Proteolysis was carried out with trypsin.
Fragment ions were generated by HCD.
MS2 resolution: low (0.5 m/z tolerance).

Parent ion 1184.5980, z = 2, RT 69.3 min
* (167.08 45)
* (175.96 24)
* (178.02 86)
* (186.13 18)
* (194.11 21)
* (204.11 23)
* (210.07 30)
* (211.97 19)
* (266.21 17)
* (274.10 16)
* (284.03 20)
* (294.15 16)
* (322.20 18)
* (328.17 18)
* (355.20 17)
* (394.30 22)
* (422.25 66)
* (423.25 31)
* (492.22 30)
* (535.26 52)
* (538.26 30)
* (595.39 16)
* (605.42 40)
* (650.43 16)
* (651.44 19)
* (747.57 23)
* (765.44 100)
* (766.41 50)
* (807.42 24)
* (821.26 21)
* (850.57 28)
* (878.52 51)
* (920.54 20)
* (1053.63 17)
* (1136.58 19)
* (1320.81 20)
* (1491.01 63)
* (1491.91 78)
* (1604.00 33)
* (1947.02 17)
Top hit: [+57.0215]-AVGHLDDLPGTLSDLSDLHAHK
Posterior probability: 0.60
Could also be: AVGH[+57.0215]LDDLPGTLSDLSDLHAHK [0.10]
The fragments leave the site open.
Measured neutral mass: 2367.181 Da
Assigned peaks (best match):
* (167.08 45) unknown
* (175.96 24) unknown
* (178.02 86) unknown
* (186.13 18) unknown
* (194.11 21) unknown
* (204.11 23) unknown
* (210.07 30) b_2-H2O+
* (211.97 19) unknown
* (266.21 17) y_2-H2O+
* (274.10 16) unknown
* (284.03 20) y_2+
* (294.15 16) unknown
* (322.20 18) unknown
* (328.17 18) unknown
* (355.20 17) y_3+
* (394.30 22) a_4+
* (422.25 66) b_4+
* (423.25 31) unknown
* (492.22 30) y_4+
* (535.26 52) b_5+
* (538.26 30) unknown
* (595.39 16) unknown
* (605.42 40) y_5+
* (650.43 16) b_6+
* (651.44 19) unknown
* (747.57 23) unknown
* (765.44 100) b_7+
* (766.41 50) b_7+ M+1
* (807.42 24) y_7+
* (821.26 21) unknown
* (850.57 28) a_8+
* (878.52 51) b_8+
* (920.54 20) y_8+
* (1053.63 17) unknown
* (1136.58 19) unknown
* (1320.81 20) unknown
* (1491.01 63) y_14+
* (1491.91 78) unknown
* (1604.00 33) y_15+
* (1947.02 17) y_18+